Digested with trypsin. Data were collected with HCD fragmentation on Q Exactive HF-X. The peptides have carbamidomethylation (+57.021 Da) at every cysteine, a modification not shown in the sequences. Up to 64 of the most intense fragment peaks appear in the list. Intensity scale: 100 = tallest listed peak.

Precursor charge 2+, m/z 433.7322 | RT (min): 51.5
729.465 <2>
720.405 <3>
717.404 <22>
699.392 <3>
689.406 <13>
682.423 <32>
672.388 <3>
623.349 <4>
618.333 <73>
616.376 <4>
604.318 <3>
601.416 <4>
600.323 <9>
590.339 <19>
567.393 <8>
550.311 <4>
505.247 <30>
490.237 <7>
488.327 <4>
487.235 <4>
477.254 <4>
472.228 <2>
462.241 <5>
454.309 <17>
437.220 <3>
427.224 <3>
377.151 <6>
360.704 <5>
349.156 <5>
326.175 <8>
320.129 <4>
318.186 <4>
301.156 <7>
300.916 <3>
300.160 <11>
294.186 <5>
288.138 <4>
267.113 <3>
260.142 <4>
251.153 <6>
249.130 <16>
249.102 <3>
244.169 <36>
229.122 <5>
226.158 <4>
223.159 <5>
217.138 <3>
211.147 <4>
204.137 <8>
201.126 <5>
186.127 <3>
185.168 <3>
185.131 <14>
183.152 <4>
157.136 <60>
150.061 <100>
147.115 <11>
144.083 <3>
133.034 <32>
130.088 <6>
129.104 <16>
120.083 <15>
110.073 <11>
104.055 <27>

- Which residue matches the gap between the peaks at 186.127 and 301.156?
  The difference is 115.029, which corresponds to aspartate (D), residue mass 115.027.

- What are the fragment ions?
  y1	150.061
b6	618.333
b5	505.247
immonium M	104.055
b7	717.404
a6	590.339
y2	249.130
immonium F	120.083
a7	689.406
b6-18	600.323
b3	301.156
internal-GDGF	377.151
internal-GFL	318.186
internal-DGF	320.129
b5-18	487.235
a5	477.254
b7-18	699.392
b2	186.127

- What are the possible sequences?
  KGDGFLVM
Match confidence: 98%